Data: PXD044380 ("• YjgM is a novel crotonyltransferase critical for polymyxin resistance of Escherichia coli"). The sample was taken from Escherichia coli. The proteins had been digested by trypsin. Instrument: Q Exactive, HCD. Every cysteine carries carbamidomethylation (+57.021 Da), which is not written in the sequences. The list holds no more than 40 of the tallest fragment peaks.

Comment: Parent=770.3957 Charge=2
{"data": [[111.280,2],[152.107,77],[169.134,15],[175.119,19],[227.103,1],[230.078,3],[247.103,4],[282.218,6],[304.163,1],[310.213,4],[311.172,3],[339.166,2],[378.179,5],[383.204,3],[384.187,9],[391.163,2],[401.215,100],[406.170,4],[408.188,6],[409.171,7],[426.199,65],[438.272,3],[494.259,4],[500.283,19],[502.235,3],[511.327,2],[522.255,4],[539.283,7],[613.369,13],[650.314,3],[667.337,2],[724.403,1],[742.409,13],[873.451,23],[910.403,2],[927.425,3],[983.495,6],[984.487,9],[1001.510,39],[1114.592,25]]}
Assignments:
175.119 → y1
227.103 → internal PE
230.078 → b2
282.218 → internal K[+68.0262]L-CO
304.163 → y2
310.213 → internal K[+68.0262]L
311.172 → internal NK[+68.0262]
383.204 → y3-H2O
384.187 → y3-NH3
401.215 → y3
408.188 → b3-H2O
409.171 → b3-NH3
426.199 → b3
438.272 → internal K[+68.0262]LQ
500.283 → y4
502.235 → internal LQME
522.255 → b4-NH3
539.283 → b4
613.369 → y5
650.314 → b5-NH3
667.337 → b5
724.403 → y6-H2O
742.409 → y6
873.451 → y7
910.403 → b7-NH3
927.425 → b7
983.495 → y8-H2O
984.487 → y8-NH3
1001.510 → y8
1114.592 → y9
Best match: DNK[+68.0262]LQMELVPER
Chance of being right: 0.99
Next best: nothing close
Calculated mass: 1538.7763 Da
Explained intensity: 78%
Bond coverage: 10 of 11
Protein's organism: Escherichia coli
Order not shown by the fragments: D1-N2